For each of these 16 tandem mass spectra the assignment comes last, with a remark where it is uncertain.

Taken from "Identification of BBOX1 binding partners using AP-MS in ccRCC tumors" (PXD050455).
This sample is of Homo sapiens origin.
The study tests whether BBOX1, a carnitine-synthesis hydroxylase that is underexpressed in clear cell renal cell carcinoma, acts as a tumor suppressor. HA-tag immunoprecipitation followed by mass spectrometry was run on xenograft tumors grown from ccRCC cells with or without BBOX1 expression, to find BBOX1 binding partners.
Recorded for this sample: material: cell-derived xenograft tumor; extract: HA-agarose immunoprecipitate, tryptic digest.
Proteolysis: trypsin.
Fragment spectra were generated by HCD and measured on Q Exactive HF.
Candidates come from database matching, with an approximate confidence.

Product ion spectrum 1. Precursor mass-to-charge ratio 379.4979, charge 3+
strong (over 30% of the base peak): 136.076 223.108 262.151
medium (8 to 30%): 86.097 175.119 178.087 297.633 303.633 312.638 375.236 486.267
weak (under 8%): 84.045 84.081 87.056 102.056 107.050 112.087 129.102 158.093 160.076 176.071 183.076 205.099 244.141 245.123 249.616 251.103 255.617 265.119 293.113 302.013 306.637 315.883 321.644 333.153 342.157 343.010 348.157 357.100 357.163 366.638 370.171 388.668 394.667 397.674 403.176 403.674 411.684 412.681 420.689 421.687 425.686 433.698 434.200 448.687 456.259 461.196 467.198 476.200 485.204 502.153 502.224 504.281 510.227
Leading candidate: SYEAGTEISR with an aluminium ion in place of three protons (+23.958 Da) (unlocalised)
Conf.: 90%
Next best: none
From protein: Gamma-butyrobetaine dioxygenase (BBOX1, O75936)
Peak assignments:
* 175.12 = y1
* 262.15 = y2
* 375.24 = y3
* 504.28 = y4
* 251.10 = b2
* 158.09 = y1-NH3
* 244.14 = y2-H2O
* 245.12 = y2-NH3
* 486.27 = y4-H2O
* 223.11 = a2
* 84.05 = imm(E-H2O)
* 86.10 = imm(L/I)
* 102.06 = imm(E)
* 112.09 = imm(R-NH3)
* 136.08 = imm(Y)

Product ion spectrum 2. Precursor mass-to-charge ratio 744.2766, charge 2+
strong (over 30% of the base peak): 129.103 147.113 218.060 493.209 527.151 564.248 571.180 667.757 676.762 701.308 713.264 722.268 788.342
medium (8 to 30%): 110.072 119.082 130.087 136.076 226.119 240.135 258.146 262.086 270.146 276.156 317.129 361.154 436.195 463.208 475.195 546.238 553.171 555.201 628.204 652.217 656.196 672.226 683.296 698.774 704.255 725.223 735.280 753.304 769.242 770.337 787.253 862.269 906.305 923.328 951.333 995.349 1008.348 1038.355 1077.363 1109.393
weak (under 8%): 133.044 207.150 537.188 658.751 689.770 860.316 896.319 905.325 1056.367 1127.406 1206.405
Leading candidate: TC(cam)VADESHAGC(cam)EK plus an aluminium ion in place of three protons (+23.958 Da), site not determined
Conf.: 90%
Next best: none
From protein: Albumin (ALB, P02769)
Peak assignments:
* 147.11 = y1
* 276.16 = y2
* 493.21 = y4
* 564.25 = y5
* 701.31 = y6
* 788.34 = y7
* 1056.37 = y9
* 1127.41 = y10
* 262.09 = b2
* 361.15 = b3
* 787.25 = b7
* 995.35 = b9
* 129.10 = y1-H2O
* 130.09 = y1-NH3
* 258.15 = y2-H2O
* 475.20 = y4-H2O
* 546.24 = y5-H2O
* 683.30 = y6-H2O
* 923.33 = y8-H2O
* 1038.36 = y9-H2O
* 1109.39 = y10-H2O
* 555.20 = y10-H2O++
* 769.24 = b7-H2O
* 906.31 = b8-H2O
* 735.28 = precursor-H2O++
* 218.06 = int. GC(cam)
* 110.07 = imm(H)
* 133.04 = imm(C(cam))

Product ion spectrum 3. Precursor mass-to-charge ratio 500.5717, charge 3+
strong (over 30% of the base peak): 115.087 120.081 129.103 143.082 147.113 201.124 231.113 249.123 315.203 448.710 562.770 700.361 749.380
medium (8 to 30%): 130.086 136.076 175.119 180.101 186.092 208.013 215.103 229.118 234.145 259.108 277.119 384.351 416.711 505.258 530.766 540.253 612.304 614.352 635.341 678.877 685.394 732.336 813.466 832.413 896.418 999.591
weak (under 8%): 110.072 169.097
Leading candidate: EFVDLM(ox)NSK(cam)ESK
Conf.: 55%
Next best: EFVDLM(ox)NSKE(cam)SK [20%]
Same sequence; the site is what is uncertain.
Peak assignments (best match):
* 147.11 = y1
* 234.15 = y2
* 635.34 = y5
* 749.38 = y6
* 896.42 = y7
* 448.71 = y7++
* 505.26 = y8++
* 562.77 = y9++
* 612.30 = y10++
* 277.12 = b2
* 129.10 = y1-H2O
* 130.09 = y1-NH3
* 832.41 = y7-CH4SO
* 416.71 = y7-CH4SO++
* 530.77 = y9-CH4SO++
* 259.11 = b2-H2O
* 249.12 = a2
* 201.12 = int. DL-CO
* 215.10 = int. VD
* 229.12 = int. DL
* 120.08 = imm(F)

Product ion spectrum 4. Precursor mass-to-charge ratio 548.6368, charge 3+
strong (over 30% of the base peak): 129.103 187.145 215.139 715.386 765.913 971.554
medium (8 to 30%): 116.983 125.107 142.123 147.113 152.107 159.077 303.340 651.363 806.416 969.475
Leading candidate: LTGASDKPGEVSK(cam)LGK
Conf.: 30%
Next best: LTGASDKPGE(cam)VSKLGK [10%]
Same sequence; the site is what is uncertain.
Peak assignments (best match):
* 147.11 = y1
* 971.55 = y9
* 651.36 = y12++
* 715.39 = y14++
* 765.91 = y15++
* 215.14 = b2
* 129.10 = y1-H2O
* 187.15 = a2
* 159.08 = int. TG

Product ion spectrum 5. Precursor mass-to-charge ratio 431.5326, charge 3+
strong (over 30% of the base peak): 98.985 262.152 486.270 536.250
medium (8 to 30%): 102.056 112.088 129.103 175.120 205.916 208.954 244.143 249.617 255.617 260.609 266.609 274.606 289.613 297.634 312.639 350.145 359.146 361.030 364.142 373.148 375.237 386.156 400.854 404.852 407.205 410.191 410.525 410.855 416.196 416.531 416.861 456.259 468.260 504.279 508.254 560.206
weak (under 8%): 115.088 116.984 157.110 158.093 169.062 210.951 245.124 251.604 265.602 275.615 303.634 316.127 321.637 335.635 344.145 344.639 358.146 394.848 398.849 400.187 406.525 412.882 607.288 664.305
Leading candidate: RSYEAGTEISR and an aluminium ion in place of three protons (+23.958 Da), position not fixed by the fragments
Conf.: 90%
Next best: none
From protein: Gamma-butyrobetaine dioxygenase (BBOX1, O75936)
Peak assignments:
* 175.12 = y1
* 262.15 = y2
* 375.24 = y3
* 504.28 = y4
* 244.14 = b2
* 407.21 = b3
* 560.21 = b4
* 316.13 = b5++
* 344.64 = b6++
* 157.11 = y1-H2O
* 158.09 = y1-NH3
* 245.12 = y2-NH3
* 486.27 = y4-H2O
* 335.64 = b6-H2O++
* 386.16 = b7-H2O++
* 102.06 = imm(E)
* 112.09 = imm(R-NH3)

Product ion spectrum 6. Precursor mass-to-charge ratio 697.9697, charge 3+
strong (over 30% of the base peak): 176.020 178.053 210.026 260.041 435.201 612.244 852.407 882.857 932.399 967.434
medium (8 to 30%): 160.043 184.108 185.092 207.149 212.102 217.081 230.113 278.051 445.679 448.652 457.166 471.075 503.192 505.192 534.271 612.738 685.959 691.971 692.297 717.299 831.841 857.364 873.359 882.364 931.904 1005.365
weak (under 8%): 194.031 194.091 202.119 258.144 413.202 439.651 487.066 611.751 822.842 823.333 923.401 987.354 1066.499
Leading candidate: QTVTGGDSEIVDGFNVC(cam)QK with a calcium ion in place of two protons (+37.947 Da) (unlocalised)
Conf.: 90%
Next best: none
From protein: Gamma-butyrobetaine dioxygenase (BBOX1, O75936)
Peak assignments:
* 435.20 = y3
* 534.27 = y4
* 852.41 = y7
* 967.43 = y8
* 1066.50 = y9
* 717.30 = y12++
* 831.84 = y15++
* 882.36 = y16++
* 931.90 = y17++
* 230.11 = b2
* 258.14 = y2-NH3
* 822.84 = y15-H2O++
* 823.33 = y15-NH3++
* 873.36 = y16-H2O++
* 923.40 = y17-NH3++
* 212.10 = b2-H2O
* 413.20 = b4-NH3
* 202.12 = a2
* 691.97 = precursor-H2O+++
* 692.30 = precursor-NH3+++

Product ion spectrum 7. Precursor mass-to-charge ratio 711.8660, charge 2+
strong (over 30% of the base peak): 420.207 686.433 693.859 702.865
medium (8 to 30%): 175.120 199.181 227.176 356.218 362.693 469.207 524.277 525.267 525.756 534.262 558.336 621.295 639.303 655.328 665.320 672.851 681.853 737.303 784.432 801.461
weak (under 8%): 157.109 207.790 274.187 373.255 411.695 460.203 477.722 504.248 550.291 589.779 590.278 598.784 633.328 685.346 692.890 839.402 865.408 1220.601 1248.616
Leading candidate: IIELDDKGQVVR and a calcium ion in place of two protons (+37.947 Da), position not fixed by the fragments
Conf.: 90%
Next best: none
From protein: Gamma-butyrobetaine dioxygenase (BBOX1, O75936)
Peak assignments:
* 175.12 = y1
* 274.19 = y2
* 373.26 = y3
* 558.34 = y5
* 686.43 = y6
* 801.46 = y7
* 477.72 = y8++
* 534.26 = y9++
* 598.78 = y10++
* 655.33 = y11++
* 227.18 = b2
* 356.22 = b3
* 737.30 = b6
* 865.41 = b7
* 1248.62 = b11
* 157.11 = y1-H2O
* 784.43 = y7-NH3
* 469.21 = y8-NH3++
* 525.76 = y9-NH3++
* 589.78 = y10-H2O++
* 590.28 = y10-NH3++
* 199.18 = a2
* 702.87 = precursor-H2O++

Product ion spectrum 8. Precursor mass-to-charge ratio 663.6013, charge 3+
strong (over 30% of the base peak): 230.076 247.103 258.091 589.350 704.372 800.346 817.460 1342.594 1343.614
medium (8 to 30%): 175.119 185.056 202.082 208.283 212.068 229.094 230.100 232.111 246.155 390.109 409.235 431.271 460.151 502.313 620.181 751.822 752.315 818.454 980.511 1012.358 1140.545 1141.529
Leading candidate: DNC(cam)PC(cam)SDC(cam)YLDSAK(cam)AR
Conf.: 90%
Next best: none
Modifications: carbamidomethylation on C3, carbamidomethylation on C5, carbamidomethylation on C8 and carbamidomethylation on K14
Monoisotopic mass: 1987.7822 Da
Explained intensity: 77%
From protein: Gamma-butyrobetaine dioxygenase (BBOX1, O75936)
Peak assignments:
* 175.12 = y1
* 246.16 = y2
* 431.27 = y3
* 502.31 = y4
* 589.35 = y5
* 704.37 = y6
* 817.46 = y7
* 409.24 = y7++
* 980.51 = y8
* 1140.55 = y9
* 1342.59 = y11
* 751.82 = y12++
* 800.35 = y13++
* 230.08 = b2
* 390.11 = b3
* 212.07 = b2-H2O
* 202.08 = a2
* 258.09 = int. C(cam)P
* 460.15 = int. PC(cam)SD
* 620.18 = int. PC(cam)SDC(cam)

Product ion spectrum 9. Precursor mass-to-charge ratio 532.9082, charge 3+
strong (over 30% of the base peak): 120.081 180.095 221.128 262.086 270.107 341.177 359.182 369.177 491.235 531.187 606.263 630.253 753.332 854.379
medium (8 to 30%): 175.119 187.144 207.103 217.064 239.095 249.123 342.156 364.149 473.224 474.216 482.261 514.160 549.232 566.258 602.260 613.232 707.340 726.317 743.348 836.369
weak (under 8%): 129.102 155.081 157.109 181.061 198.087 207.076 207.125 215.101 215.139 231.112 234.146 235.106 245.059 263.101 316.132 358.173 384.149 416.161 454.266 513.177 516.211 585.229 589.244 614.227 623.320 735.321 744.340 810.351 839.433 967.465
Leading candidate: M(ox)NPGDVITFDNW(ox)R
Conf.: 75%
Next best: none
Peak assignments:
* 175.12 = y1
* 491.24 = y3
* 606.26 = y4
* 753.33 = y5
* 854.38 = y6
* 967.47 = y7
* 262.09 = b2
* 416.16 = b4
* 531.19 = b5
* 630.25 = b6
* 157.11 = y1-H2O
* 359.18 = y2-H2O
* 473.22 = y3-H2O
* 735.32 = y5-H2O
* 836.37 = y6-H2O
* 198.09 = b2-CH4SO
* 245.06 = b2-NH3
* 513.18 = b5-H2O
* 514.16 = b5-NH3
* 566.26 = b6-CH4SO
* 613.23 = b6-NH3
* 726.32 = b7-NH3
* 602.26 = a6
* 155.08 = int. PG
* 187.14 = int. IT-CO
* 215.10 = int. DV
* 215.14 = int. IT
* 221.13 = int. TF-CO
* 231.11 = int. TF-H2O
* 235.11 = int. FD-CO
* 249.12 = int. TF
* 263.10 = int. FD
* 270.11 = int. PGD
* 364.15 = int. TFD
* 369.18 = int. PGDV
* 384.15 = int. NPGD
* 482.26 = int. PGDVI
* 120.08 = imm(F)

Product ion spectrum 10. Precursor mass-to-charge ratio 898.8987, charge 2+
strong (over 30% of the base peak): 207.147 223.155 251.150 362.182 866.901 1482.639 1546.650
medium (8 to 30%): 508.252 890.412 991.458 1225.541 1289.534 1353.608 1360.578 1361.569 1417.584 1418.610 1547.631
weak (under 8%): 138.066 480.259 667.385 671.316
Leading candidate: HLEGAYADW(diox)DVVM(ox)SR
Conf.: 30%
Next best: none
Peak assignments:
* 1360.58 = y11
* 1417.58 = y12
* 1546.65 = y13
* 251.15 = b2
* 508.25 = b5
* 671.32 = b6
* 1289.53 = b11
* 1225.54 = y10-CH4SO
* 1353.61 = y12-CH4SO
* 1482.64 = y13-CH4SO
* 362.18 = b3-H2O
* 223.16 = a2
* 480.26 = a5
* 866.90 = precursor-CH4SO++

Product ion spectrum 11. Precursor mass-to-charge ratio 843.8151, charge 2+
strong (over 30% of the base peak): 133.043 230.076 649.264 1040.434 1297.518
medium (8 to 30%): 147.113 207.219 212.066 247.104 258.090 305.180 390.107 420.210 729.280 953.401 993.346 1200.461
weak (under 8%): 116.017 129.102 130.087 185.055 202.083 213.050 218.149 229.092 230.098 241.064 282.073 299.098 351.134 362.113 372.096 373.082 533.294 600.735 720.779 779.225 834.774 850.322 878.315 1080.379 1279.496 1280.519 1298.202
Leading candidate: DNC(cam)PC(cam)SD(-h2o)C(cam)YLDSAK
Conf.: 85%
Next best: none
Modifications: carbamidomethylation on C3, carbamidomethylation on C5, dehydration on D7 and carbamidomethylation on C8
Monoisotopic mass: 1685.6120 Da
Explained intensity: 83%
From protein: Gamma-butyrobetaine dioxygenase (BBOX1, O75936)
Peak assignments:
* 147.11 = y1
* 218.15 = y2
* 305.18 = y3
* 420.21 = y4
* 533.29 = y5
* 953.40 = y8
* 1040.43 = y9
* 1200.46 = y10
* 600.74 = y10++
* 1297.52 = y11
* 649.26 = y11++
* 729.28 = y12++
* 230.08 = b2
* 390.11 = b3
* 129.10 = y1-H2O
* 130.09 = y1-NH3
* 1279.50 = y11-H2O
* 212.07 = b2-H2O
* 213.05 = b2-NH3
* 372.10 = b3-H2O
* 373.08 = b3-NH3
* 202.08 = a2
* 362.11 = a3
* 185.06 = int. SD(-h2o)
* 230.10 = int. C(cam)P-CO
* 258.09 = int. C(cam)P
* 133.04 = imm(C(cam))

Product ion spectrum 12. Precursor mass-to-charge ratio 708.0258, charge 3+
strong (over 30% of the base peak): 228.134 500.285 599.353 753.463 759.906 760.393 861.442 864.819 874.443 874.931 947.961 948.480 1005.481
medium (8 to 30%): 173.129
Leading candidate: INFNN(deam)ATRDTIFDVPVER
Conf.: 20%
Next best: INFN(deam)NATRDTIFDVPVER [15%]
Same sequence; the site is what is uncertain.
Peak assignments (best match):
* 500.29 = y4
* 599.35 = y5
* 861.44 = y7
* 759.91 = y13++
* 874.44 = y15++
* 947.96 = y16++
* 228.13 = b2

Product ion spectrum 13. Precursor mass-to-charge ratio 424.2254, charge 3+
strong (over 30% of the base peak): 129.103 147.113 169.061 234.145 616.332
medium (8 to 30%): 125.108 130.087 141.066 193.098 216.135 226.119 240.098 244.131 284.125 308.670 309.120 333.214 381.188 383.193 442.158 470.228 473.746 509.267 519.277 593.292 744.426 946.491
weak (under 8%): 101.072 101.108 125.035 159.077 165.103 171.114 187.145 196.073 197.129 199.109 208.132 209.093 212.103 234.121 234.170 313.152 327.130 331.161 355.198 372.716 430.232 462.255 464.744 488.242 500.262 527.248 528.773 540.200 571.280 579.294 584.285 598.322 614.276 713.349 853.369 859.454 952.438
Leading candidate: LT(-h2o)GASDKPGEVSK
Conf.: 80%
Next best: none
Peak assignments:
* 147.11 = y1
* 234.15 = y2
* 333.21 = y3
* 462.26 = y4
* 519.28 = y5
* 616.33 = y6
* 308.67 = y6++
* 744.43 = y7
* 372.72 = y7++
* 859.45 = y8
* 430.23 = y8++
* 946.49 = y9
* 473.75 = y9++
* 509.27 = y10++
* 579.29 = y12++
* 197.13 = b2
* 527.25 = b6
* 129.10 = y1-H2O
* 130.09 = y1-NH3
* 216.14 = y2-H2O
* 598.32 = y6-H2O
* 464.74 = y9-H2O++
* 500.26 = y10-H2O++
* 528.77 = y11-H2O++
* 141.07 = int. T(-h2o)G
* 159.08 = int. AS
* 212.10 = int. T(-h2o)GA
* 244.13 = int. DK
* 284.13 = int. PGE
* 313.15 = int. SDK-H2O
* 331.16 = int. SDK
* 383.19 = int. PGEV
* 470.23 = int. PGEVS
* 101.11 = imm(K)

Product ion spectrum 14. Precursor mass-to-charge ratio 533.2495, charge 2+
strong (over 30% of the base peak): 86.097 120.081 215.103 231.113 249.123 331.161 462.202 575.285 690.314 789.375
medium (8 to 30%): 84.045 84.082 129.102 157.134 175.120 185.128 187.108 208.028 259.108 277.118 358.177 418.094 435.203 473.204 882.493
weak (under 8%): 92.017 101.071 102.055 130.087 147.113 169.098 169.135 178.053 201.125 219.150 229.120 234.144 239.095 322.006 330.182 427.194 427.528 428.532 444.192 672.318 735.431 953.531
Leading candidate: EFVDLMN(-nh3)SK
Conf.: 75%
Next best: none
Peak assignments:
* 147.11 = y1
* 234.14 = y2
* 331.16 = y3
* 462.20 = y4
* 575.29 = y5
* 690.31 = y6
* 789.38 = y7
* 277.12 = b2
* 129.10 = y1-H2O
* 130.09 = y1-NH3
* 444.19 = y4-H2O
* 259.11 = b2-H2O
* 358.18 = b3-H2O
* 473.20 = b4-H2O
* 102.06 = a1
* 249.12 = a2
* 187.11 = int. VD-CO
* 201.13 = int. DL-CO
* 215.10 = int. VD
* 229.12 = int. DL
* 84.05 = imm(E-H2O)
* 84.08 = imm(K-NH3)
* 86.10 = imm(L/I)
* 120.08 = imm(F)

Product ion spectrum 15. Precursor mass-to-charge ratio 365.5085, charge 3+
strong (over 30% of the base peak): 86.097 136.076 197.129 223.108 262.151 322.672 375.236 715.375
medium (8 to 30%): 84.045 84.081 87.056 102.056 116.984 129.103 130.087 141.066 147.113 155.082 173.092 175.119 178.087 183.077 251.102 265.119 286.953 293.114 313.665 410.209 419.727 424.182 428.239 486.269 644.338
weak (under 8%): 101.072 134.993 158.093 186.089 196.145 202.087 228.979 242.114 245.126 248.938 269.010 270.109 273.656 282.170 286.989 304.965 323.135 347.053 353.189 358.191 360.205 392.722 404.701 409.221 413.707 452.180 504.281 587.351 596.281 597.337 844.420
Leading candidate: SYEAGT(-h2o)EISR
Conf.: 80%
Next best: SYEAGTE(-h2o)ISR [5%]
Same sequence; the site is what is uncertain.
From protein: Gamma-butyrobetaine dioxygenase (BBOX1, O75936)
Peak assignments (best match):
* 175.12 = y1
* 262.15 = y2
* 375.24 = y3
* 504.28 = y4
* 644.34 = y6
* 322.67 = y6++
* 715.38 = y7
* 358.19 = y7++
* 844.42 = y8
* 251.10 = b2
* 158.09 = y1-NH3
* 245.13 = y2-NH3
* 486.27 = y4-H2O
* 313.67 = y6-H2O++
* 413.71 = y8-H2O++
* 223.11 = a2
* 141.07 = int. GT(-h2o)
* 265.12 = int. YE-CO
* 270.11 = int. GT(-h2o)E
* 293.11 = int. YE
* 84.05 = imm(E-H2O)
* 86.10 = imm(L/I)
* 102.06 = imm(E)
* 136.08 = imm(Y)

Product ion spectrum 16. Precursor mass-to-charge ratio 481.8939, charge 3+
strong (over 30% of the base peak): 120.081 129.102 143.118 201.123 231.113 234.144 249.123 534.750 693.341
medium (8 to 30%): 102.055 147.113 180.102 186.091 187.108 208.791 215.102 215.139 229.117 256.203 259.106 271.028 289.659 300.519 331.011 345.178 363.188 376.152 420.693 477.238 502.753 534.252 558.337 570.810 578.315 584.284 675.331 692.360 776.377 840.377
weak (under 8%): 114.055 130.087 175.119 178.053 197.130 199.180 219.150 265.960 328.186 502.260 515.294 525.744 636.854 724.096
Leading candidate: EFVDLM(ox)N(deam)SKESK
Conf.: 99%
Next best: none
Modifications: oxidation on M6 and deamidation on N7
Monoisotopic mass: 1442.6599 Da
Explained intensity: 63%
From protein: Gamma-butyrobetaine dioxygenase (BBOX1, O75936)
Peak assignments:
* 147.11 = y1
* 234.14 = y2
* 363.19 = y3
* 578.32 = y5
* 289.66 = y5++
* 693.34 = y6
* 840.38 = y7
* 420.69 = y7++
* 477.24 = y8++
* 534.75 = y9++
* 584.28 = y10++
* 129.10 = y1-H2O
* 130.09 = y1-NH3
* 345.18 = y3-H2O
* 675.33 = y6-H2O
* 776.38 = y7-CH4SO
* 502.75 = y9-CH4SO++
* 525.74 = y9-H2O++
* 259.11 = b2-H2O
* 102.06 = a1
* 249.12 = a2
* 187.11 = int. VD-CO
* 201.12 = int. DL-CO
* 215.10 = int. VD
* 229.12 = int. DL
* 328.19 = int. VDL
* 376.15 = int. DLM(ox)
* 120.08 = imm(F)